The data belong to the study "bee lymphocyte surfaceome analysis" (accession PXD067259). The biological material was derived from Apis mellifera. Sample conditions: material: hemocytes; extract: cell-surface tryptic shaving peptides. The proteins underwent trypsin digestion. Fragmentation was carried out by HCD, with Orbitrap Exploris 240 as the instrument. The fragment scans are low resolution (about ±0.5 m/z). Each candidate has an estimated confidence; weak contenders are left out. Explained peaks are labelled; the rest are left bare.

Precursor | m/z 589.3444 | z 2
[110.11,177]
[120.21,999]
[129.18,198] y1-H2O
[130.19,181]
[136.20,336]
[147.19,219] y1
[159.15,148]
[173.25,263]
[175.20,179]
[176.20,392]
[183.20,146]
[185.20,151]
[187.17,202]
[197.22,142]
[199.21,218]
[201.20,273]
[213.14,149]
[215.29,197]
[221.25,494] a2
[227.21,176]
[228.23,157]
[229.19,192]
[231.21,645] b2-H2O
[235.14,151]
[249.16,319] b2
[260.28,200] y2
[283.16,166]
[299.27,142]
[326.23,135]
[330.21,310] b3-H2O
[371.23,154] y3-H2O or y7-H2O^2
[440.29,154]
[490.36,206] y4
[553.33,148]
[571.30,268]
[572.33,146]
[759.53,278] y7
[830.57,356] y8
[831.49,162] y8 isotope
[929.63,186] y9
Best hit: FTVAGVLTEIK [confident]
Elemental formula: C55H92N12O16
Calculated mass: 1176.6754 Da
Mass error: -1.0 ppm
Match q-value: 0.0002
Organism: Apis mellifera
Neutral mass: 1176.674 Da
Order taken from the database: F1-T2, G5-L7, T8-E9